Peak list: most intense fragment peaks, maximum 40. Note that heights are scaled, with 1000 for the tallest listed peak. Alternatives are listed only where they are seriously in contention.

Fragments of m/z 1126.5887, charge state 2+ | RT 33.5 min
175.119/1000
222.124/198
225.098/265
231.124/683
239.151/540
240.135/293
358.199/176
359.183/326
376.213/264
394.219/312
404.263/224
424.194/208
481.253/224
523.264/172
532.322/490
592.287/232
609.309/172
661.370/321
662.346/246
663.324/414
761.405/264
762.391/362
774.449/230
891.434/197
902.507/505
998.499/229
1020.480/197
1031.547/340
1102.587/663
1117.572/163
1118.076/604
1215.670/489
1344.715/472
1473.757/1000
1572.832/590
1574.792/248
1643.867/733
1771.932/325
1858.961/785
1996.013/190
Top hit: QKHSQAVEELAEQLEQTKR (0.99)
Modifications: none; Calculated mass: 2251.1557 Da; Intensity explained: 86%; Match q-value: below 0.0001; Measured neutral mass: 2251.163 Da
Assignments: 175.12 [y1+] | 404.26 [y3+] | 532.32 [y4+] | 661.37 [y5+] | 774.45 [y6+] | 902.51 [y7+] | 1031.55 [y8+] | 1102.59 [y9+] | 1215.67 [y10+] | 1344.72 [y11+] | 1473.76 [y12+] | 1572.83 [y13+] | 1643.87 [y14+] | 1771.93 [y15+] | 1858.96 [y16+] | 1996.01 [y17+] | 394.22 [b3+] | 481.25 [b4+] | 609.31 [b5+] | 239.15 [b2-H2O+] | 240.14 [b2-NH3+] | 376.21 [b3-H2O+] | 592.29 [b5-NH3+] | 663.32 [b6-NH3+] | 761.41 [b7-H2O+] | 762.39 [b7-NH3+] | 891.43 [b8-NH3+] | 1020.48 [b9-NH3+] | 1574.79 [b14-NH3+] | 1118.08 [parent-NH3++] | 225.10 [internal-HS] | 424.19 [internal-HSQA]

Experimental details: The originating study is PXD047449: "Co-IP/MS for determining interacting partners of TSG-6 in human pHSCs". organism=Homo sapiens. Serum-starved human primary hepatic stellate cells treated with 20 ng/ml His-tagged recombinant TSG-6 or PBS; lysates immunoprecipitated with anti-His, protein A/G beads, SDS-PAGE; nanoLC C18 reversed-phase, Orbitrap Exploris 240 data-dependent MS/MS. The sample: material: primary hepatic stellate cells; treatment: vehicle (PBS); time: 1 h; extract: anti-His tag co-immunoprecipitation. The protease here was trypsin. Fragmented by HCD.